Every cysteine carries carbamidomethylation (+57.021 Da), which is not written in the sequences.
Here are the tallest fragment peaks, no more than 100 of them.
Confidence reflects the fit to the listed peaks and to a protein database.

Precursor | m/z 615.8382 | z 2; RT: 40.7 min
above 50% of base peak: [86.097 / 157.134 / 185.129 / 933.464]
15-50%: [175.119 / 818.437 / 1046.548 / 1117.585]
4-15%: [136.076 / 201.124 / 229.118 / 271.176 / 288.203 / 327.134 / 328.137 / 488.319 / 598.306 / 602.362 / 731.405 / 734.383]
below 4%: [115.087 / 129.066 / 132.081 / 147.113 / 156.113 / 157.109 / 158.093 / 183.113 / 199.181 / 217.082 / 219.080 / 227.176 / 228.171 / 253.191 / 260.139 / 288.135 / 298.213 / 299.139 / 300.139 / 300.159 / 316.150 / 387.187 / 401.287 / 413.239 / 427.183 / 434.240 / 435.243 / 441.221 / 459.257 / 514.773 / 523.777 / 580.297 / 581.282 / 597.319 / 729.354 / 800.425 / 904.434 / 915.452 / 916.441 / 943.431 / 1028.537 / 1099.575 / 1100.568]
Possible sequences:
1) IALDSENSLIR (prob. 0.99)
Calculated monoisotopic mass: 1229.6616 Da
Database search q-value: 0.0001
Neutral mass: 1229.662 Da
Labelled peaks:
175.119	y1
288.203	y2
401.287	y3
488.319	y4
602.362	y5
731.405	y6
818.437	y7
933.464	y8
1046.548	y9
523.777	y9 2+
1117.585	y10
185.129	b2
298.213	b3
413.239	b4
157.109	y1-H2O
158.093	y1-NH3
271.176	y2-NH3
800.425	y7-H2O
915.452	y8-H2O
916.441	y8-NH3
1028.537	y9-H2O
514.773	y9-H2O 2+
1099.575	y10-H2O
1100.568	y10-NH3
157.134	a2
183.113	int. SL-H2O
199.181	int. LI-CO
201.124	int. SL
217.082	int. SE
227.176	int. LI
229.118	int. LD
316.150	int. LDS
387.187	int. ALDS
86.097	immonium L/I

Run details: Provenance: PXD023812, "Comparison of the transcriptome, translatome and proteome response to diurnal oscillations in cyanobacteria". In terms of species, the sample is from Synechocystis sp. PCC 6803 substr. GT-I. The sample: strain: PCC 6803 substrain GT-I; material: cells; medium: BG-11; setting: turbidostat photobioreactor, artificial day-night light regime, 7% CO2. The sample was digested using trypsin. MS/MS on Q Exactive HF, fragmentation by HCD.